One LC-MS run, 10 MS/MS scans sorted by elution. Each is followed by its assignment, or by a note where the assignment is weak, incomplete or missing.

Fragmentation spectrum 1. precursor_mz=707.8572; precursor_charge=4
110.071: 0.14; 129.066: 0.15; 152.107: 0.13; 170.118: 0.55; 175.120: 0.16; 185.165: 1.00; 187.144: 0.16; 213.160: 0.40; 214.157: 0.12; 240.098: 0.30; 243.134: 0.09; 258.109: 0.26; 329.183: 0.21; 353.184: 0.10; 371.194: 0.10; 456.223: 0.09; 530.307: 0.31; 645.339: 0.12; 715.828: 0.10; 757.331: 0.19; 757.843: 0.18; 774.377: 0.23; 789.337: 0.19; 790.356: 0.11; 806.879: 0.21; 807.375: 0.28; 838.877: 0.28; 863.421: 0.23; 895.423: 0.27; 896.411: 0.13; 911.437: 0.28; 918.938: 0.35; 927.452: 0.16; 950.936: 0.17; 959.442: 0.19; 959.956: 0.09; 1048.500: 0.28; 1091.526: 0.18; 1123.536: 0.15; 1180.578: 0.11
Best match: VIEQLGGK(+86.04)QLVM(+15.99)NHMHHEDQQVR
Match confidence: medium
Other candidates: VIEQLGGK(+86.04)QLVMNHM(+15.99)HHEDQQVR, very low
Same sequence; the site is what is uncertain.
Species: Mus musculus; Observed mass: 2827.400 Da
Identified fragments, taking the likeliest candidate:
  175.12 y1
  530.31 y4
  645.34 y5
  774.38 y6
  911.44 y7
  456.22 y7^2+
  1048.50 y8
  715.83 y11^2+
  789.34 y12^2+
  838.88 y13^2+
  895.42 y14^2+
  959.44 y15^2+
  1123.54 y18^2+
  213.16 b2
  806.88 y13-CH4SO^2+
  863.42 y14-CH4SO^2+
  927.45 y15-CH4SO^2+
  950.94 y15-NH3^2+
  185.17 a2
  240.10 EQ-H2O internal
  243.13 IE internal
  258.11 EQ internal
  329.18 GGK(+86.04) internal
  353.18 IEQ-H2O internal
  371.19 IEQ internal
  110.07 imm. H
  807.38 y13-CH4SO^2+ isotope

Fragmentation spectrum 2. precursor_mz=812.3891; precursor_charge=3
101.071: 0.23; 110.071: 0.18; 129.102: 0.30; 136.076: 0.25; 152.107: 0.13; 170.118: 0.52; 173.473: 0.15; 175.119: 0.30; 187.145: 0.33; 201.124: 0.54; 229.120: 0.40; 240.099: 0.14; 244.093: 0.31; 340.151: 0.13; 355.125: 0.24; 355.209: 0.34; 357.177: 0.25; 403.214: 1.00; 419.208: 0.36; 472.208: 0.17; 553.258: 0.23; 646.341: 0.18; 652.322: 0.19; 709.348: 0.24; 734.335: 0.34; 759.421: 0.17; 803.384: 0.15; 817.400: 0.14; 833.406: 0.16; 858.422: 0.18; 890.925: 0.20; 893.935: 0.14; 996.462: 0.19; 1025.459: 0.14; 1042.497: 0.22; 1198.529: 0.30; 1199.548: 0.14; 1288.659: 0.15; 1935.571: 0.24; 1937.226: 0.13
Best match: VEQDLAM(+15.99)GTDAEGEK(+86.04)IKDPMR
Match confidence: very low
Observed mass: 2434.145 Da
Identified fragments:
  175.12 y1
  403.21 y3
  646.34 y5
  759.42 y6
  1288.66 y10
  229.12 b2
  357.18 b3
  472.21 b4
  340.15 b3-NH3
  201.12 a2
  101.07 imm. Q

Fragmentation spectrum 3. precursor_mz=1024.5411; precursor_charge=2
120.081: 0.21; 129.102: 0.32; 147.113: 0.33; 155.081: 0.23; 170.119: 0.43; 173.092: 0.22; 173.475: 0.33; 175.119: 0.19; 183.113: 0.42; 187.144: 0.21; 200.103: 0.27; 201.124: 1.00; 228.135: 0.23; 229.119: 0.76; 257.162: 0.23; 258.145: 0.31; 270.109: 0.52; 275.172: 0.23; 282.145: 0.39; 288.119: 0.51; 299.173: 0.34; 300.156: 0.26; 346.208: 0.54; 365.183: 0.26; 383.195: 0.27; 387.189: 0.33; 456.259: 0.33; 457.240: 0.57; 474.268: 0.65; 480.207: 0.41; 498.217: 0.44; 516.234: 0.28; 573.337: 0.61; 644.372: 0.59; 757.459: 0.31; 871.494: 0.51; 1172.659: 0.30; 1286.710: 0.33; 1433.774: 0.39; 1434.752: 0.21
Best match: EVATDVFNSK(+86.04)NLAVQAQK
Match confidence: fairly high
Monoisotopic mass: 2047.0586 Da; Bond coverage: 14 of 17; Species: Mus musculus; Observed mass: 2047.068 Da
Identified fragments:
  147.11 y1
  275.17 y2
  346.21 y3
  474.27 y4
  573.34 y5
  644.37 y6
  757.46 y7
  871.49 y8
  1172.66 y10
  1286.71 y11
  1433.77 y12
  229.12 b2
  300.16 b3
  516.23 b5
  129.10 y1-H2O
  257.16 y2-H2O
  258.15 y2-NH3
  456.26 y4-H2O
  457.24 y4-NH3
  282.15 b3-H2O
  383.20 b4-H2O
  498.22 b5-H2O
  201.12 a2
  155.08 AT-H2O internal
  173.09 AT internal
  200.10 QA internal
  228.14 NL internal
  270.11 ATD-H2O internal
  288.12 ATD internal
  299.17 NLA internal
  387.19 VATD internal
  120.08 imm. F

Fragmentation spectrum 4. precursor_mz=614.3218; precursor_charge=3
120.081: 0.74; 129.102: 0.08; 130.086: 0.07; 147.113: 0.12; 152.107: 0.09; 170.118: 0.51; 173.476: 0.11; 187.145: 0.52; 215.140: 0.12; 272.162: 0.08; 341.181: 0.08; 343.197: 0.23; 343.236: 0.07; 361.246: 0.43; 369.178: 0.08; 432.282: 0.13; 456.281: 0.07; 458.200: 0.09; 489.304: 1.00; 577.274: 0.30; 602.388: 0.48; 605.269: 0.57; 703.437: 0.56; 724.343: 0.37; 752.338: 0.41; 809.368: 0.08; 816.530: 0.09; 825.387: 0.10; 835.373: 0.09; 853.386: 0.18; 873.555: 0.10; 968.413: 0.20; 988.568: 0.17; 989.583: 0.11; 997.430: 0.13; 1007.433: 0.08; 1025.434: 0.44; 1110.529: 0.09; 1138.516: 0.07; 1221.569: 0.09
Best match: DREGFFTN(+0.98)GLTLGAK(+86.04)K
Match confidence: fairly high
Monoisotopic mass: 1839.9367 Da; Bond coverage: 12 of 15; Species: Mus musculus; Observed mass: 1839.944 Da
Identified fragments:
  147.11 y1
  361.25 y2
  432.28 y3
  489.30 y4
  602.39 y5
  703.44 y6
  988.57 y9
  458.20 b4
  605.27 b5
  752.34 b6
  853.39 b7
  968.41 b8
  1025.43 b9
  1138.52 b10
  129.10 y1-H2O
  130.09 y1-NH3
  343.24 y2-H2O
  835.37 b7-H2O
  1007.43 b9-H2O
  577.27 a5
  724.34 a6
  825.39 a7
  1110.53 a10
  187.15 LT-CO internal
  215.14 LT internal
  272.16 GLT internal
  343.20 GAK(+86.04) internal
  456.28 LGAK(+86.04) internal
  120.08 imm. F

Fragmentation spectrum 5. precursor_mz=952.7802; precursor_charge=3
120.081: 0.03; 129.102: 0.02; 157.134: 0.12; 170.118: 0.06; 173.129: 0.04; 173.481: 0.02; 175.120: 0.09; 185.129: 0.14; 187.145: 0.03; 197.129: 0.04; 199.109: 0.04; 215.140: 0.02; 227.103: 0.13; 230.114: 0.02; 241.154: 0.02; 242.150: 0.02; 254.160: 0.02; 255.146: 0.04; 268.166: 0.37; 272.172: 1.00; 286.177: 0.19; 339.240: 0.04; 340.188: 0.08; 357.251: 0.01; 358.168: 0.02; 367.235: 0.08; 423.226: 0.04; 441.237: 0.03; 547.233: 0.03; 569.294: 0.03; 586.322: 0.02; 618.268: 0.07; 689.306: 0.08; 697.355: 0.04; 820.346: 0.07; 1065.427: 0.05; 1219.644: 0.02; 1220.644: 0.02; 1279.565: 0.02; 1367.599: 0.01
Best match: ALTVPELTQQM(+15.99)FDSK(+86.04)NMMAAC(+57.02)DPR
Match confidence: very low
Observed mass: 2855.319 Da
Identified fragments:
  175.12 y1
  272.17 y2
  547.23 y4
  618.27 y5
  689.31 y6
  820.35 y7
  1065.43 y9
  1279.57 y10
  185.13 b2
  286.18 b3
  254.16 y2-H2O
  255.15 y2-NH3
  268.17 b3-H2O
  367.24 b4-H2O
  157.13 a2
  187.15 LT-CO internal
  197.13 VP internal
  199.11 PE-CO internal
  215.14 LT internal
  227.10 PE internal
  230.11 TQ internal
  340.19 PEL internal
  441.24 PELT internal
  569.29 PELTQ internal
  697.36 PELTQQ internal
  120.08 imm. F

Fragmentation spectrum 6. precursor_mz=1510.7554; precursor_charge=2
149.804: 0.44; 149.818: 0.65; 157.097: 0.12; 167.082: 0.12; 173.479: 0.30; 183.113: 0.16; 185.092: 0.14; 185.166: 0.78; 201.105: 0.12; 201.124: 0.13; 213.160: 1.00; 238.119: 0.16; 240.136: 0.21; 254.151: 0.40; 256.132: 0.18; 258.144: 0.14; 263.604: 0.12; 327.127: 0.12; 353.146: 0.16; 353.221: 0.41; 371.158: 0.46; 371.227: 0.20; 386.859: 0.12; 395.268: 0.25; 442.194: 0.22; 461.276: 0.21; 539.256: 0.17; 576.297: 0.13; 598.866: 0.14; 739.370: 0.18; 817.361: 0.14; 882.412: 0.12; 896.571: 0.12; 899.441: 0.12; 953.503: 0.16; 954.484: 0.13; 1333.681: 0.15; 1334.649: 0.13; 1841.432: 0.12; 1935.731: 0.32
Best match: VIISAPSADAPMFVMGVNHEK(+86.04)YDNSLK isolated at M+1
Match confidence: low
Observed mass: 3019.496 Da (M+1 peak)
Identified fragments:
  461.28 y4
  576.30 y5
  739.37 y6
  953.50 y7
  213.16 b2
  395.27 b4-H2O
  185.17 a2
  238.12 SAP-H2O internal
  256.13 SAP internal
  371.16 PSAD internal
  442.19 PSADA internal

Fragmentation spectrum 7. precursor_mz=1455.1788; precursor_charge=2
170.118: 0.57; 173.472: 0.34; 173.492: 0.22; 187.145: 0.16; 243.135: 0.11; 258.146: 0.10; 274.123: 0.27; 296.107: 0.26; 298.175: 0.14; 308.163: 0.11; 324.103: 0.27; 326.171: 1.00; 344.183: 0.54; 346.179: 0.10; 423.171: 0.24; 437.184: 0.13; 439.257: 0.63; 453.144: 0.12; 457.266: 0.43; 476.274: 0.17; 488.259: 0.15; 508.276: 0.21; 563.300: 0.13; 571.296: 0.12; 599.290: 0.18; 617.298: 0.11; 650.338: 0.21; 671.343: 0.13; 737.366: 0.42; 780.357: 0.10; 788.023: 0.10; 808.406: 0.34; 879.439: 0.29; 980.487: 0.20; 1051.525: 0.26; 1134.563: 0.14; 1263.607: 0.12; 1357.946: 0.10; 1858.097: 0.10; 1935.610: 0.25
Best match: EK(+86.04)LC(+57.02)YVALDFEQEM(+15.99)ATAASSSSLEK
Match confidence: fairly high
Monoisotopic mass: 2908.3358 Da; Bond coverage: 12 of 24; Observed mass: 2908.343 Da
Identified fragments:
  476.27 y4
  563.30 y5
  650.34 y6
  737.37 y7
  808.41 y8
  980.49 y10
  1051.53 y11
  344.18 b2
  457.27 b3
  617.30 b4
  780.36 b5
  879.44 b6
  258.15 y2-H2O
  1134.56 y12-CH4SO
  1263.61 y13-CH4SO
  326.17 b2-H2O
  439.26 b3-H2O
  599.29 b4-H2O
  243.14 LE internal
  274.12 LC(+57.02) internal
  296.11 C(+57.02)Y-CO internal
  324.10 C(+57.02)Y internal
  423.17 C(+57.02)YV internal
  437.18 LC(+57.02)Y internal

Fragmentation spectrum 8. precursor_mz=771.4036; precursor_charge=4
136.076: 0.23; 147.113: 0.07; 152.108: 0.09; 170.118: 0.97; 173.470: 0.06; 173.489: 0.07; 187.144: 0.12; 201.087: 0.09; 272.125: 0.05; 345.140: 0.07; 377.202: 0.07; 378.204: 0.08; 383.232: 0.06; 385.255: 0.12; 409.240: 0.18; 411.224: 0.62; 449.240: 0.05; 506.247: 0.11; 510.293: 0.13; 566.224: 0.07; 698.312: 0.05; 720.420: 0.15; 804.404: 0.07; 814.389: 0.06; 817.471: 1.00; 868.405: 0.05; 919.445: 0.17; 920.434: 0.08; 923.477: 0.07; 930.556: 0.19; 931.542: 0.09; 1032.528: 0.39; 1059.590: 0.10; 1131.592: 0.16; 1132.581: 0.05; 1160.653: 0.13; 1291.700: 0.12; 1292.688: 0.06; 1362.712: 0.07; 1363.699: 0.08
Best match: EAAENSLVAYK(+86.04)AASDIAMTELPPTHPIR isolated at M+1
Match confidence: very low
Observed mass: 3081.585 Da (M+1 peak)
Identified fragments:
  385.26 y3
  720.42 y6
  817.47 y7
  409.24 y7^2+
  930.56 y8
  1059.59 y9
  1160.65 y10
  1291.70 y11
  1362.71 y12
  201.09 b2
  272.13 b3
  814.39 b8
  698.31 b7-NH3
  868.41 b9-NH3
  345.14 AASD internal
  378.20 YK(+86.04) internal
  449.24 AYK(+86.04) internal
  136.08 imm. Y

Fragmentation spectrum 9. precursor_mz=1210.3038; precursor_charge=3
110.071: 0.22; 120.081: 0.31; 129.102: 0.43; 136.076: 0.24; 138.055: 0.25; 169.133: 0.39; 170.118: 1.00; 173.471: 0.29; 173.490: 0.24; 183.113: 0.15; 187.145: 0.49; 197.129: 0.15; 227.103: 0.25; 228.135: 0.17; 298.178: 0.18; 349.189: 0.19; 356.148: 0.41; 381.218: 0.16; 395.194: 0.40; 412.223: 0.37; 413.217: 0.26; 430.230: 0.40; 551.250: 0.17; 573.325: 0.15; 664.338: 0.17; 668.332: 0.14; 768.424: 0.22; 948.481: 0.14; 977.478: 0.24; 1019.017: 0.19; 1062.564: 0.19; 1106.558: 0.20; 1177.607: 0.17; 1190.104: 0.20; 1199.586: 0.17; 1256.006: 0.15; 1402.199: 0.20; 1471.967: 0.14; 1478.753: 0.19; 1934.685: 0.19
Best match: QSK(+86.04)PVTTPEEIAQVATISANGDKDIGNIISDAMK isolated at M+1
Match confidence: very low
Other candidates: QSK(+86.04)PVTTPEEIAQVATISAN(+0.98)GDKDIGNIISDAMK, very low
Deamidation and a 13C precursor both add about 1 Da.
Observed mass: 3627.890 Da (M+1 peak)
Identified fragments, taking the likeliest candidate:
  349.19 y3
  551.25 y5
  664.34 y6
  948.48 y9
  430.23 b3
  129.10 y1-H2O
  412.22 b3-H2O
  1478.75 b13-NH3

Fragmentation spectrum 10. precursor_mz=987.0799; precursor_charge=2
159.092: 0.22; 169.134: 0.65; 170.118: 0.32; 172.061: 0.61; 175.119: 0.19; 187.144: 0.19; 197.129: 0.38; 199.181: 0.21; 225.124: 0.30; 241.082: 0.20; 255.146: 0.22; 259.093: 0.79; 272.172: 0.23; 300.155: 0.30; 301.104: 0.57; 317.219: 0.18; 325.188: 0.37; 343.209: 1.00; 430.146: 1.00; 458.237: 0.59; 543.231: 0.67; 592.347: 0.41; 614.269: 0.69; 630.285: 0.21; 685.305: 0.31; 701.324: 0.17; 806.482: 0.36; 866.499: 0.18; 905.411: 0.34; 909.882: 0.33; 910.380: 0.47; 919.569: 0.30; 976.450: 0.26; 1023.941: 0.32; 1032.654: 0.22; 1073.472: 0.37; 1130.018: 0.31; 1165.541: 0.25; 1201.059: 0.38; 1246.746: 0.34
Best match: LLPVQENFLLK(+86.04)FQGIK
Match confidence: low
Observed mass: 1972.145 Da
Identified fragments:
  317.22 y3
  592.35 y5
  806.48 y6
  919.57 y7
  1032.65 y8
  199.18 a2

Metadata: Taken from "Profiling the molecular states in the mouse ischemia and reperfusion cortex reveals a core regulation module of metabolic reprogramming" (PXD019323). Sample source (organism): Mus musculus. For digestion, trypsin was used. The mass spectrometer used was Q Exactive Plus, with HCD as the fragmentation method.